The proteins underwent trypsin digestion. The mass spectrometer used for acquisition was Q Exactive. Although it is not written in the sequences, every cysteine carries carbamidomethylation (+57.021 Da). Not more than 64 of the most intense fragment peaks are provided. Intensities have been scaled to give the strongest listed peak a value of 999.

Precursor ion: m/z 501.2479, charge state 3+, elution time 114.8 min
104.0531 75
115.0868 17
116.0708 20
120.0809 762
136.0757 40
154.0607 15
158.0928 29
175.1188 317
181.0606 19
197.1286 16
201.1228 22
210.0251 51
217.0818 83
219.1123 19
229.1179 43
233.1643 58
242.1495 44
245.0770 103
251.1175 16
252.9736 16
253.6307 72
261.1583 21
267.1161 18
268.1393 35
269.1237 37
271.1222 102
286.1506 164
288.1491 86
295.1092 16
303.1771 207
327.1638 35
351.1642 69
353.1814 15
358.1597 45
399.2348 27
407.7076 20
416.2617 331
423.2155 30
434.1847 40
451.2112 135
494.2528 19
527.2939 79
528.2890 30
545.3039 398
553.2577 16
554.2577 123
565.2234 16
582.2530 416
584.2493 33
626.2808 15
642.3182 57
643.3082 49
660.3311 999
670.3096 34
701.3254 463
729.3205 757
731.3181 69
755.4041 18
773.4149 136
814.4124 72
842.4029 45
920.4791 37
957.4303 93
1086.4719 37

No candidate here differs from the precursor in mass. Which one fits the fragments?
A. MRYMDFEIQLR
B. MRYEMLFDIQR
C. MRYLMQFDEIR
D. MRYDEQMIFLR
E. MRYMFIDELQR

Best fit: E
Number of matched b and y ions: 7 for A, 6 for B, 3 for C, 3 for D and 14 for E.

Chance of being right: 0.99
Peak assignments: 175.1188 is y1 +R; 303.1771 is y2 +Q; 416.2617 is y3 +L; 545.3039 is y4 +E; 660.3311 is y5 +D; 773.4149 is y6 +I; 920.4791 is y7 +F; 288.1491 is b2 +MR; 451.2112 is b3 +Y; 582.2530 is b4 +M; 729.3205 is b5 +F; 842.4029 is b6 +I; 957.4303 is b7 +D; 1086.4719 is b8 +E; 158.0928 is y1-NH3; 286.1506 is y2-NH3; 399.2348 is y3-NH3; 527.2939 is y4-H2O; 642.3182 is y5-H2O; 643.3082 is y5-NH3; 755.4041 is y6-H2O; 271.1222 is b2-NH3; 434.1847 is b3-NH3; 565.2234 is b4-NH3; 423.2155 is a3; 554.2577 is a4; 701.3254 is a5; 814.4124 is a6; 201.1228 is internal ID-CO; 217.0818 is internal DE-CO; 229.1179 is internal ID; 233.1643 is internal FI-CO; 242.1495 is internal LQ; 245.0770 is internal DE; 261.1583 is internal FI; 267.1161 is internal YM-CO; 295.1092 is internal YM; 358.1597 is internal IDE; 104.0531 is imm(M); 120.0809 is imm(F); 136.0757 is imm(Y)